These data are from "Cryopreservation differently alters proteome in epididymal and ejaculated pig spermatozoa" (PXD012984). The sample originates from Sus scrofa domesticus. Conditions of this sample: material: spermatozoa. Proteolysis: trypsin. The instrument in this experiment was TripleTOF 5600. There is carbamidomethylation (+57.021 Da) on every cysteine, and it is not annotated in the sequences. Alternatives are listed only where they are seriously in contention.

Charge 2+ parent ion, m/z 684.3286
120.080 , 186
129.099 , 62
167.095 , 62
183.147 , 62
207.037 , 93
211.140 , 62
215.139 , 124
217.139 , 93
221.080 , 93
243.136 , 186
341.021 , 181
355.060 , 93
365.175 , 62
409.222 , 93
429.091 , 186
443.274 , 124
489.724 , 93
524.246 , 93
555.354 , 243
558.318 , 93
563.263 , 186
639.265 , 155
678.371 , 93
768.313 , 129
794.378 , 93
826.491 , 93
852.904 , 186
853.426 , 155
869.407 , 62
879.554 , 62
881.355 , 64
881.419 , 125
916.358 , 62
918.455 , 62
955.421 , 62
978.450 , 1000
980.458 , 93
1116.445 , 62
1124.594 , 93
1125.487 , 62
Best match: ELFPLEDDSFR (99%)
PTMs: none
Calculated mass: 1366.6405 Da
Intensity explained: 43%
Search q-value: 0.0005
Order not fixed by the main ion series: E1-L2, P4-L5, S9-R11
Fragment ions:
ion	m/z
imm. F	120.080
a2	215.139
b2	243.136
y3	409.222
y8(2+)	489.724
y4	524.246
y9(2+)	563.263
y5	639.265
y6	768.313
y8	978.450